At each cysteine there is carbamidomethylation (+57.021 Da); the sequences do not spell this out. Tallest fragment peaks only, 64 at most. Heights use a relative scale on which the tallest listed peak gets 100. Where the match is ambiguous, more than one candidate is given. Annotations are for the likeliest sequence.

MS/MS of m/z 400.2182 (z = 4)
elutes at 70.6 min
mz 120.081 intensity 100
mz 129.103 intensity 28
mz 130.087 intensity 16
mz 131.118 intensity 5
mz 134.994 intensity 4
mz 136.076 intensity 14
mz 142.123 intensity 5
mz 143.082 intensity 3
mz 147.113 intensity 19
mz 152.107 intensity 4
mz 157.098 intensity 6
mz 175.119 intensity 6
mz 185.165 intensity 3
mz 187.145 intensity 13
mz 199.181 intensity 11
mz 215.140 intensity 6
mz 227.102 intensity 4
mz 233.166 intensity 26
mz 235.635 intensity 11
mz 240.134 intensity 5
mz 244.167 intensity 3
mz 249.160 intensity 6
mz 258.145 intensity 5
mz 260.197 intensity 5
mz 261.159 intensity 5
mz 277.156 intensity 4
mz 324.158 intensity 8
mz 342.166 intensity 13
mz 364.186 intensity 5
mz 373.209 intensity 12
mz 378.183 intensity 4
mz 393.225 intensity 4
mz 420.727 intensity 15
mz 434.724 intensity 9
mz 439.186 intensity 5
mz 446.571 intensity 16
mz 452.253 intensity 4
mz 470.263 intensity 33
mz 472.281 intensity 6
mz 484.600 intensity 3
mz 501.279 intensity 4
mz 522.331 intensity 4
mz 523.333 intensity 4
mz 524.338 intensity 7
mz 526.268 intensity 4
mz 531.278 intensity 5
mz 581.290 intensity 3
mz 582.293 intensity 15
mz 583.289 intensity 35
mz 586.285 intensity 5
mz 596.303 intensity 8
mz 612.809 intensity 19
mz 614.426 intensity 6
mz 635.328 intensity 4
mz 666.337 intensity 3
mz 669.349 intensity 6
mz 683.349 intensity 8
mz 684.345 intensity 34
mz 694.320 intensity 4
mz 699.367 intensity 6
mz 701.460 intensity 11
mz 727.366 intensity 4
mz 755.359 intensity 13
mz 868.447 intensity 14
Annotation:
- imm(F), 120.081
- y4, 470.263
- y1-H2O, 129.103
- a2, 233.166
- y1, 147.113
- y10^2, 612.809
- y1-NH3, 130.087
- y11^3, 446.571
- imm(Y), 136.076
- y3, 373.209
- y4^2, 235.635
- PPE internal, 324.158
- y11^2, 669.349
- LY-CO internal, 249.160
- b2, 261.159
- y9^2, 531.278
- y2-H2O, 258.145
- PE internal, 227.102
- LY internal, 277.156
- y4-H2O, 452.253
Ranking:
  FLLYNRSPHPPEK | 99%
PTMs: none; Chemical formula: C75H112N20O19; Error: +1.5 ppm; Explained intensity: 50%; Protein: Apolipoprotein M (Apom, Q9Z1R3); Precursor neutral mass: 1596.844 Da

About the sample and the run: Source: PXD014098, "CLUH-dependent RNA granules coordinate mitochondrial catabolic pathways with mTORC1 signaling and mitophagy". The sample originates from Mus musculus. Experimental condition: material: primary hepatocytes; genotype: liver-specific Cluh knockout. Proteolysis: trypsin. Instrument: Q Exactive; fragmentation: HCD.